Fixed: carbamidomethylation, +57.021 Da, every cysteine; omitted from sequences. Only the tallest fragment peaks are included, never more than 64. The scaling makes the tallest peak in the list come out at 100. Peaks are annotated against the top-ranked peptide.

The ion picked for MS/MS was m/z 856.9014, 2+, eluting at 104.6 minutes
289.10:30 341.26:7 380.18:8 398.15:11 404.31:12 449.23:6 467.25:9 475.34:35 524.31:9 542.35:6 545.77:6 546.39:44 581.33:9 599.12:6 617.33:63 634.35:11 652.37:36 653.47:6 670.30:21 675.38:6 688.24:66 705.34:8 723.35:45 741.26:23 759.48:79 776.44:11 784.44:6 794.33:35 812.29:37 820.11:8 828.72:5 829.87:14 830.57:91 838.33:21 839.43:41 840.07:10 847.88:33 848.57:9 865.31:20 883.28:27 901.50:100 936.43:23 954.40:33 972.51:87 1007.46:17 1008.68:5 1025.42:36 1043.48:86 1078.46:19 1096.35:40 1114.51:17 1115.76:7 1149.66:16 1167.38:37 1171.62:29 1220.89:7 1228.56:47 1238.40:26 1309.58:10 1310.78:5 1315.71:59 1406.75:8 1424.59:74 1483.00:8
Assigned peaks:
289.10 y3
404.31 y4
475.34 y5
546.39 y6
617.33 y7
688.24 y8
759.48 y9
830.57 y10
901.50 y11
972.51 y12
1043.48 y13
1114.51 y14
1171.62 y15
1228.56 y16
1315.71 y17
828.72 y21 2+
398.15 b5
542.35 b7
599.12 b8
670.30 b9
741.26 b10
812.29 b11
883.28 b12
954.40 b13
1025.42 b14
1096.35 b15
1167.38 b16
1238.40 b17
1309.58 b18
1424.59 b19
380.18 b5-H2O
467.25 b6-H2O
524.31 b7-H2O
581.33 b8-H2O
652.37 b9-H2O
794.33 b11-H2O
865.31 b12-H2O
936.43 b13-H2O
1007.46 b14-H2O
1078.46 b15-H2O
1149.66 b16-H2O
1406.75 b19-H2O
784.44 a11
847.88 parent-H2O 2+
653.47 b9-H2O 13C
1310.78 b18 13C
Possible identities: {"GPGGESGGAAAAAAAAAADGGR": "99%"}
Intensity explained: 87%; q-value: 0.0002; Residues the ladder does not order: P2-E5, G20-R22

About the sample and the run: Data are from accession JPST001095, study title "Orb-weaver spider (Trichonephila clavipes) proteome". Organism(s): Trichonephila clavipes. Recorded for this sample: material: dragline silk. Protease for the digest: trypsin. MS used: LTQ Orbitrap. Low-resolution MS/MS; allow 0.5 m/z on fragment masses.